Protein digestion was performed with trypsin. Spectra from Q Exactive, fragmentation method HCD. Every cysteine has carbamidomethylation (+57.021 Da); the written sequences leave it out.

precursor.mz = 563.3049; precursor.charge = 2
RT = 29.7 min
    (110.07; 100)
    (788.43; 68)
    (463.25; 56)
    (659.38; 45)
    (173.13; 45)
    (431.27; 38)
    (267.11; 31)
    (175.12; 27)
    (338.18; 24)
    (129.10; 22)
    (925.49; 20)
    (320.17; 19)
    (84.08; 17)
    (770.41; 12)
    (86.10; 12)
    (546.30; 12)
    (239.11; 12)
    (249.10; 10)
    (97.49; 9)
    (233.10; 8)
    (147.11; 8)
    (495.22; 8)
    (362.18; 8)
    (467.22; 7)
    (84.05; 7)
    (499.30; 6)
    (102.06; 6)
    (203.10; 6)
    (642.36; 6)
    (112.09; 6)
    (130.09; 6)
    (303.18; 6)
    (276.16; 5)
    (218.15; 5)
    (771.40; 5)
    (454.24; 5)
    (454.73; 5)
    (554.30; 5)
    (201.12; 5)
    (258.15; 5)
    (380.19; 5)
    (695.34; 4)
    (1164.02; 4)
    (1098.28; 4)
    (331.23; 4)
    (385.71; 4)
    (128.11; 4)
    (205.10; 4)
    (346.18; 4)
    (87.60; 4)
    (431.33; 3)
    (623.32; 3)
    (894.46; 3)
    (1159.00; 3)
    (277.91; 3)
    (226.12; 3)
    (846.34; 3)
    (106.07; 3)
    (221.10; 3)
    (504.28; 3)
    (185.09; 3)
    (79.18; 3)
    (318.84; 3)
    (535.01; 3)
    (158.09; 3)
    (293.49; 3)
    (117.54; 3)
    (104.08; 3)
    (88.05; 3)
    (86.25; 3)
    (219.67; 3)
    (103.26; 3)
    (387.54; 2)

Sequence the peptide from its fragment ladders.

Precursor record: m/z 563.3049 | charge 2+ | neutral mass 1124.595 Da.

y ions, from the C-terminus, starting at water plus a proton (19.018):
y1 175.12: +156.10 = R
y2 303.18: +128.06 = Q
y3 431.27: +128.09 = K
y4 546.30: +115.03 = D
y5 659.38: +113.08 = L/I
y6 788.43: +129.05 = E
y7 925.49: +137.06 = H
Gap between the last y ion and the whole peptide (MH+): 200.11 = possibly L/I + S, or T + V (order not shown)

b series | from N-terminus | start H+ (1.007):
b2 201.12: +200.11 = possibly L/I + S, or T + V (order not shown)
b3 338.18: +137.06 = H
b4 467.22: +129.04 = E
b6 695.34: +228.12 = possibly D + L/I, or E + V (order not shown)
Last b ion to whole peptide (MH+, less water): 412.25 = an open gap

These steps get as far as <200.11>HELDKQR, leaving the gaps open. Mass does not tell L from I, so L stands for either.

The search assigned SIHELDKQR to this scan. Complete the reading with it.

200.11 = SI (calculated 200.116)
The whole peptide comes to 1124.594 Da, against 1124.595 measured.

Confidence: confident, 99%
Marked peaks:
84.05,immonium E-H2O
84.08,immonium K-NH3
86.10,immonium L/I
102.06,immonium E
110.07,immonium H
112.09,immonium R-NH3
158.09,y1-NH3
173.13,a2
175.12,y1
201.12,b2
239.11,internal-HE-CO
249.10,internal-HE-H2O
267.11,internal-HE
303.18,y2
320.17,b3-H2O
338.18,b3
362.18,internal-IHE-H2O
380.19,internal-IHE
385.71,y6-H2O++
431.27,y3
454.24,y7-H2O++
454.73,y7-NH3++
463.25,y7++
467.22,b4
495.22,internal-HELD
546.30,y4
554.30,p-H2O++
642.36,y5-NH3
659.38,y5
695.34,b6
770.41,y6-H2O
771.40,y6-NH3
788.43,y6
925.49,y7